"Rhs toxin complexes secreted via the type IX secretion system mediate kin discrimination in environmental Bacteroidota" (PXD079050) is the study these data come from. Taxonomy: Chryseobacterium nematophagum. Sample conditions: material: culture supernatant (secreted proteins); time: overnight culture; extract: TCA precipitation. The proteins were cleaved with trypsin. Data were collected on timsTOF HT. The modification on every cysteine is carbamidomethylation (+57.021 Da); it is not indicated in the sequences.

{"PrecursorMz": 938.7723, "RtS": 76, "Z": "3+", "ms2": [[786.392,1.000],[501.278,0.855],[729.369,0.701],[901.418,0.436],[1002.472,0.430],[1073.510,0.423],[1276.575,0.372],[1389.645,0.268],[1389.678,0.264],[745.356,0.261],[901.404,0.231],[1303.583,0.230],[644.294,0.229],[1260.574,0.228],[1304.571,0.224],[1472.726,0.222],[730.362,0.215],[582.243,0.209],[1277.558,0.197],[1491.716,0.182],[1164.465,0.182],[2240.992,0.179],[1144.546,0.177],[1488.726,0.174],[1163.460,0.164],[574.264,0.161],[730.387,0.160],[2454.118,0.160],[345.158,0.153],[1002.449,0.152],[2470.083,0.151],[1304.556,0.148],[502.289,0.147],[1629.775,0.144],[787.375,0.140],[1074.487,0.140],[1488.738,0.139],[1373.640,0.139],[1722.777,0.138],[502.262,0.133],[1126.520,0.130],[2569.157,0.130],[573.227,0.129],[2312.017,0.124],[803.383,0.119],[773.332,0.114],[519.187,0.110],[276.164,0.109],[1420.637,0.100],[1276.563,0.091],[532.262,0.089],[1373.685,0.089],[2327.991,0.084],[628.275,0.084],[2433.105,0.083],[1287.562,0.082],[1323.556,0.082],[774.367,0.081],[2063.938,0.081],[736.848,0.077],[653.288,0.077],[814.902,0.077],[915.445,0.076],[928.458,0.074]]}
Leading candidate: unidentified